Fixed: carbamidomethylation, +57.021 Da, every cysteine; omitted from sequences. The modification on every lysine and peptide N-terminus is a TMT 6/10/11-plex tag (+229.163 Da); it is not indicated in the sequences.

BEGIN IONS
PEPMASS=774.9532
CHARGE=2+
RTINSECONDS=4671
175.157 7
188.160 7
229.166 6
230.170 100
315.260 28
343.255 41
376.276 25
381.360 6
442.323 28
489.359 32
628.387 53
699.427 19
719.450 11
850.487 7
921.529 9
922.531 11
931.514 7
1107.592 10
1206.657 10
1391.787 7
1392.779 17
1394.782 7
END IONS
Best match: LVADAMTELK
Confidence: 99%
Mods: only the fixed ones; Theoretical neutral mass: 1547.8999 Da; Precursor mass error: -5.2 ppm; Matched intensity: 85%; Cleavages seen: 8 of 9; Protein: Malate dehydrogenase (mdh2, Q7T334); Observed mass: 1547.892 Da
Matched peaks: cleaved tag 230.17; a1 315.26; b1 343.26; y1 376.28; b2 442.32; y2 489.36; b4 628.39; b5 699.43; y4 719.45; y5 850.49; y6 921.53; b7 931.51; y8 1107.59; y9 1206.66

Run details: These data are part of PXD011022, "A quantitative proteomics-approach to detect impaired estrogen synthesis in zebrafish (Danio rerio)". The origin of the sample is Danio rerio. The sample: material: testis; time: 21 days exposure. Proteins were cut into peptides with trypsin. Spectrometer: Q Exactive.